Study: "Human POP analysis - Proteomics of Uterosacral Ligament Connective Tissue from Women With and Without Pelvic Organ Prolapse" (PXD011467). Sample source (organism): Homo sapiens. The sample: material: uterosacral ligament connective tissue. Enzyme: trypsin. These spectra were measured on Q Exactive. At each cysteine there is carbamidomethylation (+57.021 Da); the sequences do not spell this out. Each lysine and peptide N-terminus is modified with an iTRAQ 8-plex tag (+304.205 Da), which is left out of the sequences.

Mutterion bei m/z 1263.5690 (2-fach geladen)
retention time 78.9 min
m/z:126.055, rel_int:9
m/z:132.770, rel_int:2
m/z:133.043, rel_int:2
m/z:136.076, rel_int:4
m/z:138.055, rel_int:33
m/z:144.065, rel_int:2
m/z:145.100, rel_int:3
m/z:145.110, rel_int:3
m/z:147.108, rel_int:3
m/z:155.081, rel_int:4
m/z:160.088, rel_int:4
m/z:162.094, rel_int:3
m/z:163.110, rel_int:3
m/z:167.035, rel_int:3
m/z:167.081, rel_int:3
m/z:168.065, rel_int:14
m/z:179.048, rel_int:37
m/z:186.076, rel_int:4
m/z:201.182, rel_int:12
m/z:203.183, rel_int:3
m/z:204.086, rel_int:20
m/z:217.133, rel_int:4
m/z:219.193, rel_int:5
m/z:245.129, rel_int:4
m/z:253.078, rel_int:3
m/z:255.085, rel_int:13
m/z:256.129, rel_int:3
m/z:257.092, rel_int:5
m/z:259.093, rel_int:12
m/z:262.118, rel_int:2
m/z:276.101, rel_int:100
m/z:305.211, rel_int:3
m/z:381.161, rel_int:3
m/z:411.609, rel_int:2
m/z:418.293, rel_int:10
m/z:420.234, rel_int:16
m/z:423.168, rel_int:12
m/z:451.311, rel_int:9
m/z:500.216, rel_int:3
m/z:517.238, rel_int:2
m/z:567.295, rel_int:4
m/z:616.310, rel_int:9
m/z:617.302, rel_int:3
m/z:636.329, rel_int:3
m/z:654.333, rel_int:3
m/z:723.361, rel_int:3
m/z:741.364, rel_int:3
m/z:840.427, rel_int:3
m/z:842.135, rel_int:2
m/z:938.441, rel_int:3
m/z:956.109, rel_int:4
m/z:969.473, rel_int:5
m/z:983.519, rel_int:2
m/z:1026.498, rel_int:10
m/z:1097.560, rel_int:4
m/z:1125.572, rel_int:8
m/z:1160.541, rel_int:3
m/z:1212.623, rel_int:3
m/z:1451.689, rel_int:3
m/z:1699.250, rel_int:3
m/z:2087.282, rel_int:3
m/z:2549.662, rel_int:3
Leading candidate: DFSSVEGVSMEP[+15.9949]GTFNVFPC
Confidence in the match: 0.65
Lower-ranked matches: DFSSVEGVSM[+15.9949]EPGTFNVFPC, 0.30
Protein match: Collagen alpha-1(XIV) chain (COL14A1, Q05707)
Location: 1242-1261
Protein's organism: Homo sapiens
Fragment annotation (top candidate):
imm C(cam): 133.043
y1: 179.048
internal FP-CO: 217.133
internal FP: 245.129
internal FN: 262.118
y2: 276.101
whole tag: 305.211
b1: 420.234
y3: 423.168
b2: 567.295
b3-H2O: 636.329
b3: 654.333
b4-H2O: 723.361
b4: 741.364
b5: 840.427
b6: 969.473
b7: 1026.498
b8: 1125.572
b9: 1212.623